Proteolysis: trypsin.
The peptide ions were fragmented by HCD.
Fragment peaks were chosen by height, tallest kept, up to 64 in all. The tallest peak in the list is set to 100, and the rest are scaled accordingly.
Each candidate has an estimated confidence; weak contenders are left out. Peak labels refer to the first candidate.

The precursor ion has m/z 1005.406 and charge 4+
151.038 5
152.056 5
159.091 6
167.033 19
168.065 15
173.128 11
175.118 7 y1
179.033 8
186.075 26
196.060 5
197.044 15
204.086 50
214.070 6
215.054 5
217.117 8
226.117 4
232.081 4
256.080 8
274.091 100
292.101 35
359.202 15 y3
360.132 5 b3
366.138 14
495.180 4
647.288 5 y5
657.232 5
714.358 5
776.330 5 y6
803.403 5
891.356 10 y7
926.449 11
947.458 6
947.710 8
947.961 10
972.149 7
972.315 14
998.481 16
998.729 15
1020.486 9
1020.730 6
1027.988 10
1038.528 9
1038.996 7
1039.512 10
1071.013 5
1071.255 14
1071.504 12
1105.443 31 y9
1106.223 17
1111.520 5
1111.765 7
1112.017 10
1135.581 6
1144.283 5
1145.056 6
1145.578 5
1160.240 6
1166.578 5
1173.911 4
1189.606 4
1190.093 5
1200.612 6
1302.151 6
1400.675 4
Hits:
1) AQC[+57.0215]IYTGGSSYTC[+57.0215]SC[+57.0215]LPGFSGDGQAC[+57.0215]QDVDEC[+57.0215]QPSR (0.60)
Measured neutral mass: 4017.595 Da